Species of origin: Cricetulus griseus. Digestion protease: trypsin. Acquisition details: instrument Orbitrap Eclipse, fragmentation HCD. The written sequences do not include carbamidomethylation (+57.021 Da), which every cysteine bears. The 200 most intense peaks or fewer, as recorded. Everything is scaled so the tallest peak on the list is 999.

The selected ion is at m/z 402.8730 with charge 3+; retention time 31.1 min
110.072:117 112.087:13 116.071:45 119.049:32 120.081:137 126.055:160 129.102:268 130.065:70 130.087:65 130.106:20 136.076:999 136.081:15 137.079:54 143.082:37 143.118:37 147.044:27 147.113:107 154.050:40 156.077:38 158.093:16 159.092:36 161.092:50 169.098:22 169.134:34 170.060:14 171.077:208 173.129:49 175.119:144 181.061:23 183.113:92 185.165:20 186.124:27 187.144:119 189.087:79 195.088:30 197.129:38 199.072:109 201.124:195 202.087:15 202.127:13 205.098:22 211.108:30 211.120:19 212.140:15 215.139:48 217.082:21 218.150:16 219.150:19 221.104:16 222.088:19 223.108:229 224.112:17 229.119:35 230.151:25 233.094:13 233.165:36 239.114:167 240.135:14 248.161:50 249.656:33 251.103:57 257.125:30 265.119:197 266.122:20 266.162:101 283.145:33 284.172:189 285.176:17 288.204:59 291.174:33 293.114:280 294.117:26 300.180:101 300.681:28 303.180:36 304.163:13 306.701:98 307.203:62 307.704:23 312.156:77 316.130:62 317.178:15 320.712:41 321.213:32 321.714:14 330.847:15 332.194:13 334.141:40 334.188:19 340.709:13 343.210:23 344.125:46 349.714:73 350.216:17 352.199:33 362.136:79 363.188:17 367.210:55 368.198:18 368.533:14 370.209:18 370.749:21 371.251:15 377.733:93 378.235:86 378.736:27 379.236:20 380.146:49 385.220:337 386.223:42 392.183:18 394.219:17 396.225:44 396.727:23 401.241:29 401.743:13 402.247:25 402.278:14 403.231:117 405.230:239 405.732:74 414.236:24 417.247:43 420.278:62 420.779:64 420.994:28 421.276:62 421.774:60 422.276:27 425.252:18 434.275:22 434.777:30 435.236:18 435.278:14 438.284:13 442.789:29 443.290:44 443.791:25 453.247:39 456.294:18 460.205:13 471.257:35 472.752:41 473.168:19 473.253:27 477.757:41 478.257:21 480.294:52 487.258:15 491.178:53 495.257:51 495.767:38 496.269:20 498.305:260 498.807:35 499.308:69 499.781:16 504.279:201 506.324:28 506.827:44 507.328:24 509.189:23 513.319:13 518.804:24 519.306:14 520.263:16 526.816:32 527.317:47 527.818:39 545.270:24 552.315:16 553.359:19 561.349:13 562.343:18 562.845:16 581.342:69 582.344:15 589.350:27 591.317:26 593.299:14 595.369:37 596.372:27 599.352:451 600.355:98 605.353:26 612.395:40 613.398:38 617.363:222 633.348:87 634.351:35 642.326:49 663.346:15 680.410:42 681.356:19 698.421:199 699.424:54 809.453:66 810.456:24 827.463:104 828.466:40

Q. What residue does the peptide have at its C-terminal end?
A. Residue: lysine (K).

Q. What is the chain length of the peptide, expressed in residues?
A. A total of 10 residues.

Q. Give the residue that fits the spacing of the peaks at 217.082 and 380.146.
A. The separation is 163.064, consistent with tyrosine (Y) at residue mass 163.063.

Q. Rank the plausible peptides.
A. ESYEVTLTHK [0.99]

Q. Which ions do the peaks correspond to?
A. Imm-Y (136.08) | y5 (599.35) | y3 (385.22) | internal YE (293.11) | y1-H2O (129.10) | y4 (498.31) | y7-H2O 2+ (405.23) | internal SY-CO (223.11) | y6 (698.42) | internal YE-CO (265.12) | internal VT (201.12) | y2 (284.17) | internal TH (239.11) | internal TL-CO (187.14) | Imm-H (110.07) | b2-H2O (199.07) | y1 (147.11) | y7 (827.46) | y2-H2O (266.16) | y5 2+ (300.18) | y5 M+1 (600.36) | internal VT-H2O (183.11) | a2 (189.09) | b3-H2O (362.14) | y7-H2O 2+ M+1 (405.73) | y6 2+ (349.71) | y4 M+1 (499.31) | y5-H2O (581.34) | y7-H2O (809.45) | y1-NH3 (130.09) | internal SY (251.10) | y3-H2O (367.21) | y6 M+1 (699.42) | Imm-Y M+1 (137.08) | b4-H2O (491.18) | y4-H2O (480.29) | b3 (380.15) | internal VT-CO (173.13) | internal TL (215.14) | y3 M+1 (386.22) | y6-H2O (680.41) | y7 M+1 (828.47) | internal TLTH (453.25) | internal TL-H2O (197.13) | y8 2+ (495.77) | internal EV (229.12) | y5-H2O 2+ (291.17) | y4 2+ (249.66) | internal LTH (352.20) | internal EV-H2O (211.11) | y5 2+ M+1 (300.68) | internal YE M+1 (294.12) | y7-H2O M+1 (810.46) | y7 2+ (414.24) | b4 (509.19) | b2 (217.08) | internal YE-CO M+1 (266.12) | y8 2+ M+1 (496.27) | y1-H2O M+1 (130.11) | internal LTH-H2O (334.19) | internal TH-CO (211.12) | y3-NH3 (368.20) | internal YEV (392.18) | internal SY-CO M+1 (224.11) | y6 2+ M+1 (350.22) | y2 M+1 (285.18) | internal TH-H2O (221.10) | y5-H2O M+1 (582.34) | y8-NH3 2+ (487.26) | y8 3+ (330.85) | internal SY-H2O (233.09) | internal VT M+1 (202.13) | y6-H2O 2+ (340.71)